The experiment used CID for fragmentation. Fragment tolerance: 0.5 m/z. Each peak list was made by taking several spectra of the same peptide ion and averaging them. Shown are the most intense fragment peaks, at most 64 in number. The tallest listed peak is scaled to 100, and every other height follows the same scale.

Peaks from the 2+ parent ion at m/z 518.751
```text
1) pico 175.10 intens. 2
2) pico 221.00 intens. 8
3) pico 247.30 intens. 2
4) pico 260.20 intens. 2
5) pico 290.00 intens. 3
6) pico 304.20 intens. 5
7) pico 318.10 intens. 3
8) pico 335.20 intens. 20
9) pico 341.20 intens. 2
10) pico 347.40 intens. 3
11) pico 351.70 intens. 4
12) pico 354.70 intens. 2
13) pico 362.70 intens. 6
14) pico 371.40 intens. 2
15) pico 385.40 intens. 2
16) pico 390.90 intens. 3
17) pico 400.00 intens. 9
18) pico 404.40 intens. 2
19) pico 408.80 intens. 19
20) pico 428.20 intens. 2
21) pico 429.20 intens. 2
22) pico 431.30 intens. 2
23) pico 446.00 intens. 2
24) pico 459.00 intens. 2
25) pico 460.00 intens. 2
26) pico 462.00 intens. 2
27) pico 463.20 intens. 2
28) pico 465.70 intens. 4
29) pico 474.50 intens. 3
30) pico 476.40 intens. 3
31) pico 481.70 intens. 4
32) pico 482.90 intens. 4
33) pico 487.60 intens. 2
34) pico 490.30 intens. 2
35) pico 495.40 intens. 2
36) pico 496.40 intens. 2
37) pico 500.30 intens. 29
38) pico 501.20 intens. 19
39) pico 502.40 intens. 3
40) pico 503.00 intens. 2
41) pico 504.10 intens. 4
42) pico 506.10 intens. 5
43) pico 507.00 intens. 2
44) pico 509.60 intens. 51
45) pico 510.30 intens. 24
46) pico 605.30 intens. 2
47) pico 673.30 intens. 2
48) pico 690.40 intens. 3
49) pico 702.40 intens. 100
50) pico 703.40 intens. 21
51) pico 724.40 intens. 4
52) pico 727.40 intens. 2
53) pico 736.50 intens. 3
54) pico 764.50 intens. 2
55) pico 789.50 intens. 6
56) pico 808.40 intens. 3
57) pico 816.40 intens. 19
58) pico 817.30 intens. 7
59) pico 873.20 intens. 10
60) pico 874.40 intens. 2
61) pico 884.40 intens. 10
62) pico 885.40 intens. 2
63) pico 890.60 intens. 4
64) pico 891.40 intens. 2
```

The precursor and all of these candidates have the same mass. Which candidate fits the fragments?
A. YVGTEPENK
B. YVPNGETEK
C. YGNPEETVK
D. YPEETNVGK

C, which is YGNPEETVK. How many b and y ions match? 3 for A, 4 for B, 12 for C and 2 for D.

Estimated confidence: very high
Labelled peaks: b2 221.00, b3-NH3 318.10, b3 335.20, y3 347.40, y6(2+) 351.70, y7-H2O(2+) 400.00, y7(2+) 408.80, y4 476.40, precursor-H2O(2+) 509.60, b6 690.40, y6 702.40, y6 isotope 703.40, y7 816.40, y7 isotope 817.30, y8 or b8-NH3 873.20